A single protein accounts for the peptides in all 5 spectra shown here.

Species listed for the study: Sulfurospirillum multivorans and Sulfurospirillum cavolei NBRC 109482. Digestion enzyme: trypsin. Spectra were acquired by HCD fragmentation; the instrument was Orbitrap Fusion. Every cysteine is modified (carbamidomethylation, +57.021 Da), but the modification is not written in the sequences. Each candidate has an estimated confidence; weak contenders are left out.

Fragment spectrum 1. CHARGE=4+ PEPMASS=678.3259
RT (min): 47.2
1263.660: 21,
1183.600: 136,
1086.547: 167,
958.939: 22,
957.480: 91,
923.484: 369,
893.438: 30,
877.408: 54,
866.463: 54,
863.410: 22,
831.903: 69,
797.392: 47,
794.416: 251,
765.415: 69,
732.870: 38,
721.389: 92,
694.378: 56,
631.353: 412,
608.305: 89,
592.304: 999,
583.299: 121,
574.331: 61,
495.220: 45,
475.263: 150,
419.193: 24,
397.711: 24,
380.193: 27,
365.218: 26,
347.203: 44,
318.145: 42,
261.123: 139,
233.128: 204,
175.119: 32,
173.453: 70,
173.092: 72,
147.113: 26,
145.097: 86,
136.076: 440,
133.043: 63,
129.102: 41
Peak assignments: C(cam) immonium = 133.043, Y immonium = 136.076, internal TA-CO = 145.097, internal TA = 173.092, y1 = 175.119, y3 = 347.203, b3 = 380.193, y7^2+ = 397.711, y4 = 475.263, b4 = 495.220, y5 = 574.331, b5 = 608.305, y6 = 631.353, b6 = 721.389, b13^2+ = 732.870, y7 = 794.416, b14^2+ = 797.392, b15^2+ = 877.408, b8 = 893.438, y8 = 957.480, b16^2+ = 958.939, b11 = 1263.660
Ranking:
1. IEHDLIGDKEISNECYYGVQTAR (0.99)

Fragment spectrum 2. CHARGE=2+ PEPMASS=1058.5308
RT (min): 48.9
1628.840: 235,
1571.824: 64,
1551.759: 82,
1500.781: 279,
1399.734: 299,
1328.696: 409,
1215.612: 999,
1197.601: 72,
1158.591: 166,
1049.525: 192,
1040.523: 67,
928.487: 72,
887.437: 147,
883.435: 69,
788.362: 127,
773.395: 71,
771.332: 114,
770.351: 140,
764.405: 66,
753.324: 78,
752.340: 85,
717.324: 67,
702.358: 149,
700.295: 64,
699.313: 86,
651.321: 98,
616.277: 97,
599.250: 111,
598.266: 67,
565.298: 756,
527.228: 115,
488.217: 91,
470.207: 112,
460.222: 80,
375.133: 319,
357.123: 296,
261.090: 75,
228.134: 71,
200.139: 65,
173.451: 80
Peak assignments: y2-H2O = 200.139, internal NL = 228.134, b2 = 261.090, b3-H2O = 357.123, b3 = 375.133, a4 = 460.222, b4-H2O = 470.207, b4 = 488.217, b5-H2O = 527.228, y5 = 565.298, b6-H2O = 598.266, b6-NH3 = 599.250, b6 = 616.277, b7-H2O = 699.313, b7-NH3 = 700.295, y6 = 702.358, b7 = 717.324, b8-H2O = 770.351, b8-NH3 = 771.332, y7 = 773.395, b8 = 788.362, b9-H2O = 883.435, y8 = 887.437, y19^2+ = 928.487, y10-NH3 = 1040.523, prec-H2O^2+ = 1049.525, y11 = 1158.591, y12-H2O = 1197.601, y12 = 1215.612, y13 = 1328.696, y14 = 1399.734, y15 = 1500.781, b16 = 1551.759, y16 = 1571.824, y17 = 1628.840
Ranking:
1. EMNLGATAIGTGINAHPSYAK (0.99)

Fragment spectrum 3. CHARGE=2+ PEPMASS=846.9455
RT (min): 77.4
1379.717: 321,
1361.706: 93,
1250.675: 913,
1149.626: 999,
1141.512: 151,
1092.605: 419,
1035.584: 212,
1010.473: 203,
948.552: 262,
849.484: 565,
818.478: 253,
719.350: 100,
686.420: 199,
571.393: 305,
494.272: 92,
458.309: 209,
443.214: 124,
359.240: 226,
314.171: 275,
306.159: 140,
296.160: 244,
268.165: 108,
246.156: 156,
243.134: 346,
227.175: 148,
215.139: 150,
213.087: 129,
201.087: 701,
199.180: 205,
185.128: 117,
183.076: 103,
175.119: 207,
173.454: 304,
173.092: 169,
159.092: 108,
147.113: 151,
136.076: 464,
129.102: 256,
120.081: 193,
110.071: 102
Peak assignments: Y immonium = 136.076, a2 = 173.092, y1 = 175.119, b2-H2O = 183.076, internal AL = 185.128, b2 = 201.087, internal LE-CO = 215.139, internal LE = 243.134, y2 = 246.156, b3-H2O = 296.160, b3 = 314.171, y3 = 359.240, b4 = 443.214, y4 = 458.309, y5 = 571.393, y6 = 686.420, y7 = 849.484, y8 = 948.552, y9 = 1035.584, y10 = 1092.605, y11 = 1149.626, y12 = 1250.675, y13-H2O = 1361.706, y13 = 1379.717
Ranking:
1. EALETGGSVYDIVLAR (0.99)

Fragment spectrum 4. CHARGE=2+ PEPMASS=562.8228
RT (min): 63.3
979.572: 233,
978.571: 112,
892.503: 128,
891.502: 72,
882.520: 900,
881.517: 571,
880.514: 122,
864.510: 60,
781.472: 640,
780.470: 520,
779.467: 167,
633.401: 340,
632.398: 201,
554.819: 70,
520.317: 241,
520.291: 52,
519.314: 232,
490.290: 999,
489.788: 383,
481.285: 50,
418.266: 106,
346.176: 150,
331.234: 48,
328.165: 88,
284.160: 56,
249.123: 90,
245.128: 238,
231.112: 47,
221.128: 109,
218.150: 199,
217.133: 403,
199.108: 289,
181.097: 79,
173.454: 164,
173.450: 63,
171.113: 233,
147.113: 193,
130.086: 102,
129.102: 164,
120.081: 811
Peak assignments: F immonium = 120.081, y1-H2O = 129.102, y1-NH3 = 130.086, y1 = 147.113, a2 = 217.133, y2 = 218.150, b2 = 245.128, b3-H2O = 328.165, y3 = 331.234, b3 = 346.176, y4 = 418.266, y5 = 519.314, y6 = 632.398, y7 = 779.467, y8 = 880.514
Ranking:
1. FPTFITSLAK (0.99)

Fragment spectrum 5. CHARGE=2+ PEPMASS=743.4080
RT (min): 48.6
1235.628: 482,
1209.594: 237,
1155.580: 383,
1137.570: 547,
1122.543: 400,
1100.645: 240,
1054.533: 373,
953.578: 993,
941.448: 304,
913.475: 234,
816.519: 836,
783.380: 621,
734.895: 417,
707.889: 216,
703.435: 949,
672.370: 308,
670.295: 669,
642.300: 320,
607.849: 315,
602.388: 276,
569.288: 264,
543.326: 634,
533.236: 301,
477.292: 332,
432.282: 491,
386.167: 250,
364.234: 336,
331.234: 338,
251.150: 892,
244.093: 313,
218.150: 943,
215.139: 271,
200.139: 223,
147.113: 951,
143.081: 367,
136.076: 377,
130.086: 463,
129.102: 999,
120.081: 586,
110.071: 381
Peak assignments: H immonium = 110.071, F immonium = 120.081, y1-H2O = 129.102, y1-NH3 = 130.086, b2 = 143.081, y1 = 147.113, y2-H2O = 200.139, internal IT = 215.139, y2 = 218.150, internal EN = 244.093, y3 = 331.234, b4 = 386.167, y4 = 432.282, y9^2+ = 477.292, b5 = 533.236, b11-H2O^2+ = 569.288, y6 = 602.388, y11^2+ = 607.849, a6 = 642.300, b6 = 670.295, y12^2+ = 672.370, y7 = 703.435, y13^2+ = 707.889, prec-NH3^2+ = 734.895, b7 = 783.380, y8 = 816.519, b9 = 941.448, y9 = 953.578, b10 = 1054.533, y10 = 1100.645, b11-H2O = 1137.570, b11 = 1155.580
Ranking:
1. AAENFHITGITLAK (0.99)
Probable second peptide in the scan: LHLFESTDPASIR, charge 2, m/z 743.39; its peaks: b2 = 251.150, b3 = 364.234, y5 = 543.326, y10 = 1122.543, y11 = 1235.628

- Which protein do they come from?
  Aspartate ammonia-lyase (aspA2, A0AA86E0R0, Sulfurospirillum multivorans).

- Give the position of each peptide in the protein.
  IEHDLIGDKEISNECYYGVQTAR (5-27), AAENFHITGITLAK (28-41), FPTFITSLAK (42-51), EMNLGATAIGTGINAHPSYAK (224-244), EALETGGSVYDIVLAR (427-442).

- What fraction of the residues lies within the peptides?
  covered=84; length=468 residues; coverage=18%